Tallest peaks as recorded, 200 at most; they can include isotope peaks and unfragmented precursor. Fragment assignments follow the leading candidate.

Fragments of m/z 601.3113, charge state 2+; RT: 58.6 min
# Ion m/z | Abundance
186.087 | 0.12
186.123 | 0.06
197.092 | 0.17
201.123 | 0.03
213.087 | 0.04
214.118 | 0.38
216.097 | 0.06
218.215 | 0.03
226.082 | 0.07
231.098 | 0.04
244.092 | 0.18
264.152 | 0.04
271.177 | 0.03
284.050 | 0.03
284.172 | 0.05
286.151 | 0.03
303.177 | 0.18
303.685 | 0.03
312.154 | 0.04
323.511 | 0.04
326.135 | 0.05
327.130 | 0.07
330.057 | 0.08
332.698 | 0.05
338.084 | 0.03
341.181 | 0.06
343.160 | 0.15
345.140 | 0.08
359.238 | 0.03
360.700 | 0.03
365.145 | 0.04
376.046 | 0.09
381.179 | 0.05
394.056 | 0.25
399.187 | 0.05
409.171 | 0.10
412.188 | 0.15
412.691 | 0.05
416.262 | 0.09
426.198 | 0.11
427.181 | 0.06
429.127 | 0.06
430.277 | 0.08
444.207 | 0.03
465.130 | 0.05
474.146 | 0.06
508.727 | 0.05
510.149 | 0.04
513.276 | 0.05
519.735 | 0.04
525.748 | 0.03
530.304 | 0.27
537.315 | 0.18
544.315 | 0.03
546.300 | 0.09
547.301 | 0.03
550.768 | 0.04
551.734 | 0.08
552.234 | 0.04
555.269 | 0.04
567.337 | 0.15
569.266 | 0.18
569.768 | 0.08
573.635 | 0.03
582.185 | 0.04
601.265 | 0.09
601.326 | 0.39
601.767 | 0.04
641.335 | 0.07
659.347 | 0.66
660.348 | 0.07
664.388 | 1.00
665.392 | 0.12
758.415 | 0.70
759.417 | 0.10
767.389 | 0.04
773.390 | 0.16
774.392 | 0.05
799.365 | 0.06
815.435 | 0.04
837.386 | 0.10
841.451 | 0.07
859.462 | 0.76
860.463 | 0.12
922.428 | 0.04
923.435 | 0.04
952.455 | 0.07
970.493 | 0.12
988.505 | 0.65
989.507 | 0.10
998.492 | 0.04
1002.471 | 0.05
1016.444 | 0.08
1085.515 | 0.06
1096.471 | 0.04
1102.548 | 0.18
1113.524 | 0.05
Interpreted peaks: 303.177: y3, 416.262: y4, 530.304: y5, 659.347: y6, 758.415: y7, 859.462: y8, 988.505: y9, 1102.548: y10, 214.118: b2, 343.160: b3, 444.207: b4, 286.151: y3-NH3, 513.276: y5-NH3, 641.335: y6-H2O, 841.451: y8-H2O, 970.493: y9-H2O, 1085.515: y10-NH3, 197.092: b2-NH3, 326.135: b3-NH3, 426.198: b4-H2O, 427.181: b4-NH3, 186.123: a2, 201.123: internal TV, 213.087: internal ET-H2O, 216.097: internal NE-CO, 226.082: internal NE-H2O, 231.098: internal ET, 244.092: internal NE, 327.130: internal NET-H2O, 345.140: internal NET, 660.348: y6 isotope, 759.417: y7 isotope, 860.463: y8 isotope, 989.507: y9 isotope
Interpretation: VNETVENIGAR - confident
Modifications: none
Formula: C49H84N16O19
Error: -1.5 ppm
Cleavages seen: 8 of 10
Protein match: ATP-dependent protease ATPase subunit HslU (hslU, Q8KD63)
Protein positions: 426-436
Taxon: Chlorobaculum tepidum

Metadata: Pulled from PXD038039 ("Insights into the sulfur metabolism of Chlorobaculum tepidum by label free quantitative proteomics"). Biological source: Chlorobaculum tepidum TLS. The sample: material: whole cell lysate; time: 40 hours post incubation. The enzyme used for digestion was trypsin. The data were collected using HCD fragmentation.